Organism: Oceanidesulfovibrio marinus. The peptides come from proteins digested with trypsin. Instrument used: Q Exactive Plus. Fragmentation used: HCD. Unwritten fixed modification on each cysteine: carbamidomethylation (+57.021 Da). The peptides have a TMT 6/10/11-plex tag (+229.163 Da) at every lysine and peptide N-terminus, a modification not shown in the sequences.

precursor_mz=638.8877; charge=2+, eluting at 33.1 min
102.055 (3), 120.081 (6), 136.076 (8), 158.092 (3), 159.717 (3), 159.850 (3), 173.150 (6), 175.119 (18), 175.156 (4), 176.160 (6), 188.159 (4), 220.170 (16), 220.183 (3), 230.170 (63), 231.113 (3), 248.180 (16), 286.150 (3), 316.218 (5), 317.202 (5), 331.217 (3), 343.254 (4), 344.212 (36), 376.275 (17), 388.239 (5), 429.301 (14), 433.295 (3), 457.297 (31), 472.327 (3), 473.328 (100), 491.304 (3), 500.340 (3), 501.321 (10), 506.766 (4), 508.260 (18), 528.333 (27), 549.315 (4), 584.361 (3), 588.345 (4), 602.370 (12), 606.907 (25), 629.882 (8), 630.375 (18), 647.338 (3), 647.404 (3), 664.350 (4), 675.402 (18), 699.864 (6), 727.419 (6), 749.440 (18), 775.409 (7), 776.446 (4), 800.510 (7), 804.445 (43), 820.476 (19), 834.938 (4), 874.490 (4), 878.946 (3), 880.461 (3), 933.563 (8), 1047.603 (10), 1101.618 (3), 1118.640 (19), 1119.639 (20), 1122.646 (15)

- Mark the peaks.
  376.275,y1
473.328,y2
602.370,y3
749.440,y4
820.476,y5
933.563,y6
344.212,b1
457.297,b2
528.333,b3
675.402,b4
804.445,b5
584.361,y3-H2O
316.218,a1
429.301,a2
500.340,a3
647.404,a4
776.446,a5
629.882,prec-H2O++
630.375,prec-NH3++
102.055,Imm-E
120.081,Imm-F
230.170,cleaved tag

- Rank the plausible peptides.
  NLAFEPK
Probability correct: 99%

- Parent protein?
  AlgX/AlgJ SGNH hydrolase-like domain-containing protein (E8L03_18115, A0ABX6NM70), residues 290 to 296 (not unique: other genes encoding it, 1).

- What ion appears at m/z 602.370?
  m/z 602.370 represents y3, namely the last 3 residues (EPK), charge 1+.